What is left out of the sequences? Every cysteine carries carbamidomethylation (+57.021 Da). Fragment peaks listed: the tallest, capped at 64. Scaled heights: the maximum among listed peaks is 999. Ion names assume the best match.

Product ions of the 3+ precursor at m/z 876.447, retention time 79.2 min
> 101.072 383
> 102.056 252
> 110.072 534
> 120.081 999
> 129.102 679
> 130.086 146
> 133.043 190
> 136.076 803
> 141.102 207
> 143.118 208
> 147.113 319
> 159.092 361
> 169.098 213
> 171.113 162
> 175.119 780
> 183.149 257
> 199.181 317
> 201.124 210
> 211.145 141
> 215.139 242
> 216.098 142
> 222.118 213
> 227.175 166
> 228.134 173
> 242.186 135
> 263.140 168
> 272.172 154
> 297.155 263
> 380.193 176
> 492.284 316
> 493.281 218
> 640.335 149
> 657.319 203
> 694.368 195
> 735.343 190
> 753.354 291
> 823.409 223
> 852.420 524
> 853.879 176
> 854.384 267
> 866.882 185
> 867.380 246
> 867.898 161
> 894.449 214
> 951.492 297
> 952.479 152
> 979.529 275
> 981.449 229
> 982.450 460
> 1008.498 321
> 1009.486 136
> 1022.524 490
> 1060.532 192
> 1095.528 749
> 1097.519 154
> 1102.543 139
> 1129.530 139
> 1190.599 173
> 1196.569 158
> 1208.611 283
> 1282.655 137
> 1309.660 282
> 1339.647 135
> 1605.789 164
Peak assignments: y(1) +R 175.12; y(5) 694.37; y(6) +E 823.41; y(7) +A 894.45; y(8) +N 1008.50; y(9) +S 1095.53; y(10) +L 1208.61; y(11) +T 1309.66; y(14) +PAQ 1605.79; b(8) 753.35; b(9) +V 852.42; b(10) +V 951.49; b(11) +A 1022.52; b(13) +PA 1190.60; b(8)-H2O 735.34; a(2) 129.10; AP-CO internal 141.10; VA-CO internal 143.12; AP internal 169.10; VA internal 171.11; LS internal 201.12; TL internal 215.14; PAQ internal 297.16; Q immonium 101.07; E immonium 102.06; H immonium 110.07; F immonium 120.08
Hits: {"GVHTGDSVVVAPAQTLSNAEFQMLR": 0.99}
Mods: none
Elemental formula: C113H183N33O37S
Theoretical neutral mass: 2626.3173 Da
Explained intensity: 54%
Backbone bonds with an ion: 13 of 24
Protein match: Carbamoyl-phosphate synthase [ammonia], mitochondrial (CPS1, P31327)
Protein's organism: Homo sapiens
Order taken from the database: G1-V8, P12-A13, F21-L24

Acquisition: Sampled organism(s): Homo sapiens. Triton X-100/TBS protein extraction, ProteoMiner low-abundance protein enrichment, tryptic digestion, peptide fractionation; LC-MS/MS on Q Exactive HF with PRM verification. Sample details: material: liver tissue; method: LC-MS/MS, Q Exactive HF. Dissociation method: HCD.